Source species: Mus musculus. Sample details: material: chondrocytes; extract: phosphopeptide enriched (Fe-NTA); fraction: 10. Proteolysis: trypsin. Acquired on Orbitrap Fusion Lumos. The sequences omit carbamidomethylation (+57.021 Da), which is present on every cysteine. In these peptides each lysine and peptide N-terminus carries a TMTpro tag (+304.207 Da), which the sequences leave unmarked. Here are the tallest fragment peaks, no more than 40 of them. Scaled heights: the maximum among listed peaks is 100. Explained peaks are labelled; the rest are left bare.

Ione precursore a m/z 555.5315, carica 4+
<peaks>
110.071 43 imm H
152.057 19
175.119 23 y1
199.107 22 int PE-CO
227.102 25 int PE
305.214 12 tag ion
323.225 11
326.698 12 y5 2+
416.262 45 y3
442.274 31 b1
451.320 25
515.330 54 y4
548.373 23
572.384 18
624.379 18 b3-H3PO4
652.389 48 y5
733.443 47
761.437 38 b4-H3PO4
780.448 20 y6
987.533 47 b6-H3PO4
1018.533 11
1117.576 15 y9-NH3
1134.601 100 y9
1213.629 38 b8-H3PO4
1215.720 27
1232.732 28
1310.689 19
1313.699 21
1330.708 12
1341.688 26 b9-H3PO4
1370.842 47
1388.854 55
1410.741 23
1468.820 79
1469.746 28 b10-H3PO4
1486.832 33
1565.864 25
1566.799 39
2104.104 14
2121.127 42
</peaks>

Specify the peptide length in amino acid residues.
Number of residues: 15.

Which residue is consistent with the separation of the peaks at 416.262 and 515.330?
Here the gap is 99.068, a match for valine (V) with its residue mass of 99.068.

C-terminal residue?
It is arginine (R).

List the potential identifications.
HLS(+79.97)HPEPEQQHVIQR (secure, 99%)

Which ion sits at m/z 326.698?
m/z 326.698 is identified as y5 2+, representing the last 5 residues (HVIQR), charge 2+.

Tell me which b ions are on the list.
b1.